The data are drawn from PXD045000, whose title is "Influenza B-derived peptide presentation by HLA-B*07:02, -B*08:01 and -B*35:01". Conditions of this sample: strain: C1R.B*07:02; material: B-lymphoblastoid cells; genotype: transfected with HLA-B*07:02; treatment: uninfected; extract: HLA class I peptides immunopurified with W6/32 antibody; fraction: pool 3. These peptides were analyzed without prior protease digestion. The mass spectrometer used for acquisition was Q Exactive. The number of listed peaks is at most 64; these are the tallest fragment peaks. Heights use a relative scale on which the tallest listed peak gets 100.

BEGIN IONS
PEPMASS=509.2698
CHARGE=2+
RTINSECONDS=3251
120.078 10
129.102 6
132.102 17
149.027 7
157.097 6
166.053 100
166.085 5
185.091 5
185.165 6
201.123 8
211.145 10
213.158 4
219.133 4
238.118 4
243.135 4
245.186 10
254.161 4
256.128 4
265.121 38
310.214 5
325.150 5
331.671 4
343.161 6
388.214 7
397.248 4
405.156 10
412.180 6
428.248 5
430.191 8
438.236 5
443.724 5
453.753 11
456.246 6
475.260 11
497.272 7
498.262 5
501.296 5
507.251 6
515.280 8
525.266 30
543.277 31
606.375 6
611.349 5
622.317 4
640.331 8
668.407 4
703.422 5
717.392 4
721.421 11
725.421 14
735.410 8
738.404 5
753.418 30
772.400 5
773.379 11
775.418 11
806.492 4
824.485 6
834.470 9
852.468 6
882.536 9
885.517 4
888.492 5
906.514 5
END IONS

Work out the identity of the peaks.
166.053 -> y1 +M(+15.99), 265.121 -> y2 +V, 475.260 -> y4 +PL, 185.091 -> b2 +SP, 343.161 -> b4 +TG, 430.191 -> b5 +S, 543.277 -> b6 +L, 640.331 -> b7 +P, 753.418 -> b8 +L, 852.468 -> b9 +V, 201.123 -> y2-CH4SO, 325.150 -> b4-H2O, 412.180 -> b5-H2O, 525.266 -> b6-H2O, 622.317 -> b7-H2O, 735.410 -> b8-H2O, 834.470 -> b9-H2O, 157.097 -> a2, 515.280 -> a6, 725.421 -> a8, 824.485 -> a9, 185.165 -> int LV-CO, 211.145 -> int LP, 213.158 -> int LV, 238.118 -> int PTG-H2O, 256.128 -> int PTG, 310.214 -> int PLV, 456.246 -> int PTGSL

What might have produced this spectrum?
- SPTGSLPLVM(+15.99), 0.99